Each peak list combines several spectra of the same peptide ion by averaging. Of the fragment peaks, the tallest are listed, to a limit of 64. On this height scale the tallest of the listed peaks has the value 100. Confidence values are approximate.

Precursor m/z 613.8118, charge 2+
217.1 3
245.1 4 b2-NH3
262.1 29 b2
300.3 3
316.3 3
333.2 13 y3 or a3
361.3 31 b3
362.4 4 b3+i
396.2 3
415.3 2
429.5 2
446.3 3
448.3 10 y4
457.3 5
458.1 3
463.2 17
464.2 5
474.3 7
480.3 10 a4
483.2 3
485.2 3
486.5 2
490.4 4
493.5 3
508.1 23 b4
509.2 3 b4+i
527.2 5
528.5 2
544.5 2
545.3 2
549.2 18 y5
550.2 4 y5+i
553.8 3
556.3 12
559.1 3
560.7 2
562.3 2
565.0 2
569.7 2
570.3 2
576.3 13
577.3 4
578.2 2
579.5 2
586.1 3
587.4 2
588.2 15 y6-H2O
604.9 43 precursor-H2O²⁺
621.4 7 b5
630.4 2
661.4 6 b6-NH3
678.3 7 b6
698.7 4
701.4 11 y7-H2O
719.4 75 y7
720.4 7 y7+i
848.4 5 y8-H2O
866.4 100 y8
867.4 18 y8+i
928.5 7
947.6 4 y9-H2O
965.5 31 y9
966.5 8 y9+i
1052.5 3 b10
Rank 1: FNVFIGTDSAR
How sure: 0.99
Formula: C55H83N15O17
Calculated monoisotopic mass: 1225.6091 Da
Matched intensity: 76%
Backbone bonds with an ion: 7 of 10
Organism: Escherichia coli

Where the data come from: The sample under study is from Escherichia coli. The fragmentation method was CID. The fragment scans are low resolution (about ±0.5 m/z).